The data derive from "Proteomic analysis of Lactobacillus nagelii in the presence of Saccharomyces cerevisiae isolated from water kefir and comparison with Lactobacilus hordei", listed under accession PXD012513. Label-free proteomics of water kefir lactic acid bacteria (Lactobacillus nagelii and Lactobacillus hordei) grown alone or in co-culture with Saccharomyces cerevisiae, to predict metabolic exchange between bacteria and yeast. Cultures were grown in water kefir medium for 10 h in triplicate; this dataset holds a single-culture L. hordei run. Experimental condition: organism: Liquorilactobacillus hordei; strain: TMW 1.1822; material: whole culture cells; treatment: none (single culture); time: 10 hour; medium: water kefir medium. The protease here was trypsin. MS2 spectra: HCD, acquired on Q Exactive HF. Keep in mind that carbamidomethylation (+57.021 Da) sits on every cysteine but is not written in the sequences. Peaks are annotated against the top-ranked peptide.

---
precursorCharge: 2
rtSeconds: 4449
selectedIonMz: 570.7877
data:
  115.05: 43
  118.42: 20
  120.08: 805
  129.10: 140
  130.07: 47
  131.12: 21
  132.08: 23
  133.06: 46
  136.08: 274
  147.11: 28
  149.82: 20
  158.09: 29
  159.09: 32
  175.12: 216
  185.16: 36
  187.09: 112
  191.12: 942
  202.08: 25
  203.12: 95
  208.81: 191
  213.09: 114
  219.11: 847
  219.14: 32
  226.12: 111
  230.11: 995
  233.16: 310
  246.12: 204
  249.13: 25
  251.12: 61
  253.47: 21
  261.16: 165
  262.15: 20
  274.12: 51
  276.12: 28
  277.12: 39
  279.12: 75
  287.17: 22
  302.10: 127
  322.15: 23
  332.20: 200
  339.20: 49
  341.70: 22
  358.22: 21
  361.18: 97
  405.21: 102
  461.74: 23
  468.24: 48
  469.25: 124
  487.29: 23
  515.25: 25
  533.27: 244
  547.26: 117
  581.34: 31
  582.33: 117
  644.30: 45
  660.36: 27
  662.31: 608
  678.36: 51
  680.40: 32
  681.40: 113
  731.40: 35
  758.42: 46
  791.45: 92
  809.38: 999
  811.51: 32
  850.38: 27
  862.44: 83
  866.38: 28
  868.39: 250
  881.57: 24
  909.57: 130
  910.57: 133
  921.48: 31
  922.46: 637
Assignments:
y1: 175.12
y3: 405.21
y4: 533.27
y5: 662.31
y6: 809.38
y7: 922.46
y7 2+: 461.74
b2: 219.11
b3: 332.20
y1-NH3: 158.09
y4-H2O: 515.25
y5-H2O: 644.30
a2: 191.12
int QT: 230.11
int FL-CO: 233.16
int FE-CO: 249.13
int FL: 261.16
int FE: 277.12
imm. F: 120.08
Candidate sequences:
1. AFLFEQTER (99%)
PTMs: none
Molecular formula: C52H77N13O16
Monoisotopic mass: 1139.5611 Da
Precursor error: -0.2 ppm
Bond coverage: 6 of 8
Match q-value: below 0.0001
Protein: Ribonuclease J (rnj, A0A3S6QPX3)
Protein positions: 539-547
Precursor neutral mass: 1139.561 Da